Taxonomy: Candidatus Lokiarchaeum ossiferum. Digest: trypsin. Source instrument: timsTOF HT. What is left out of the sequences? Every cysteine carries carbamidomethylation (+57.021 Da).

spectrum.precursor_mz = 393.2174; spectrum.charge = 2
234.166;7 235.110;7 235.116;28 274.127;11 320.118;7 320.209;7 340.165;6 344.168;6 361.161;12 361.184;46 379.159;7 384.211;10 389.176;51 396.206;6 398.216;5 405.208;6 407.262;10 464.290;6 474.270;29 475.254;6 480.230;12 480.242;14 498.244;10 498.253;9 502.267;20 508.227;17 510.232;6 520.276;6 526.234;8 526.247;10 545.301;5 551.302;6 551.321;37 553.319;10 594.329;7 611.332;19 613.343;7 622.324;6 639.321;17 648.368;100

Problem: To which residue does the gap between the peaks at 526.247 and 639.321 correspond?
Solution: The spacing comes out at 113.074. That corresponds to leucine or isoleucine (L/I), residue mass 113.084.

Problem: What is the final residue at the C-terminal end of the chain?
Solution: Lysine (K).

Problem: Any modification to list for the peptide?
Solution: Nope.

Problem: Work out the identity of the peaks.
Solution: 407.262 y3, 464.290 y4, 551.321 y5, 648.368 y6, 235.116 b2, 526.247 b5, 639.321 b6, 361.161 b4-H2O, 508.227 b5-H2O, 498.244 a5, 384.211 prec-H2O(2+), 405.208 SGFL internal, 502.267 PSGFL internal

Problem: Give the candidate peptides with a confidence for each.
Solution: HPSGFLK
Certainty: 99%

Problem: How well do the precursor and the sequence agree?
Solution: The calculated m/z equals 393.2189; accordingly, the error equals -3.7 ppm.